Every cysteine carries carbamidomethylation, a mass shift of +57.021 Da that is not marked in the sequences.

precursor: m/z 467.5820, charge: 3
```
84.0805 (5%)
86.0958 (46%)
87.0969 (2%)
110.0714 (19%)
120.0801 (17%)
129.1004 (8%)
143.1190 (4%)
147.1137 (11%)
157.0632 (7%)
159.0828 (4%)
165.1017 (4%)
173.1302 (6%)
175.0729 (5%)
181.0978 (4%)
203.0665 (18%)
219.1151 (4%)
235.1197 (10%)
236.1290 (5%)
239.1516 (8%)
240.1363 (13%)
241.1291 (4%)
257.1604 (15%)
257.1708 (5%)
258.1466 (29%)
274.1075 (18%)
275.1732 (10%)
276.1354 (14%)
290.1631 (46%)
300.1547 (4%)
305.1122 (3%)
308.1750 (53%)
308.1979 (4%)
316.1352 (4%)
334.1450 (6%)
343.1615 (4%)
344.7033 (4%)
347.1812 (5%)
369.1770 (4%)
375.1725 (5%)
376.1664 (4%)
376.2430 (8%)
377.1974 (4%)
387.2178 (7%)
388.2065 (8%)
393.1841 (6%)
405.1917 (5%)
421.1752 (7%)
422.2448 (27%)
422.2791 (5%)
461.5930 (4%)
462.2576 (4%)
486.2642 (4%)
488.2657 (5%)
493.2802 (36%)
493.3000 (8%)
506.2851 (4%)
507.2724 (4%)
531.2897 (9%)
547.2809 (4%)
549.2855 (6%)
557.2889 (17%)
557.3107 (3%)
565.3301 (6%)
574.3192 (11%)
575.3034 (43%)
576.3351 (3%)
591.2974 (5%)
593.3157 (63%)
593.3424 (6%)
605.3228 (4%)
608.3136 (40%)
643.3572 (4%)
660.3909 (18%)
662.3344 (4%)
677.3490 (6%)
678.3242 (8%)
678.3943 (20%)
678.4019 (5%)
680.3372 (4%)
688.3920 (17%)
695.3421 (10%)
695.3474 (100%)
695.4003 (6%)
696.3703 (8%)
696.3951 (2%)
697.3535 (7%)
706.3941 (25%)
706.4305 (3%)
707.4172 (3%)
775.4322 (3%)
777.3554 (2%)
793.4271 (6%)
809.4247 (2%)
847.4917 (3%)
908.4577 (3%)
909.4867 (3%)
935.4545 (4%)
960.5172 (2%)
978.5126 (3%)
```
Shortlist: {"GIHPTSISDAFQK": "99%"}
Modified residues: none | Elemental formula: C62H97N17O20 | Intensity explained: 61% | Precursor neutral mass: 1399.724 Da
Annotation: 84.0805 imm(K-17); 86.0958 imm(L/I); 87.0969 imm(L/I) 13C; 110.0714 imm(H); 120.0801 imm(F); 129.1004 y1-18; 143.1190 a2; 147.1137 y1; 175.0729 internal SD-28; 203.0665 internal SD; 219.1151 internal AF; 235.1197 internal HP; 257.1604 y2-18; 258.1466 y2-17; 274.1075 internal SDA; 275.1732 y2; 276.1354 internal FQ; 290.1631 b3-18; 308.1750 b3; 334.1450 internal DAF; 387.2178 b4-18; 388.2065 b8-18^2; 421.1752 internal SDAF; 422.2448 y3; 486.2642 internal PTSIS; 488.2657 b5-18; 493.2802 y4; 506.2851 b5; 547.2809 y10^2; 575.3034 b6-18; 593.3157 b6; 608.3136 y5; 678.3242 y6-17; 678.4019 a7; 688.3920 b7-18; 695.3421 y6; 706.3941 b7; 793.4271 b8; 908.4577 b9; 978.5126 y9-18

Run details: This sample is of Schistosoma haematobium origin. Sample conditions: run type: fraction series; strain: Egyptian strain; extract: OFFGEL fraction, trypsin digest; fraction: 16. The digest was prepared with trypsin. Mass spectrometer: TripleTOF 5600.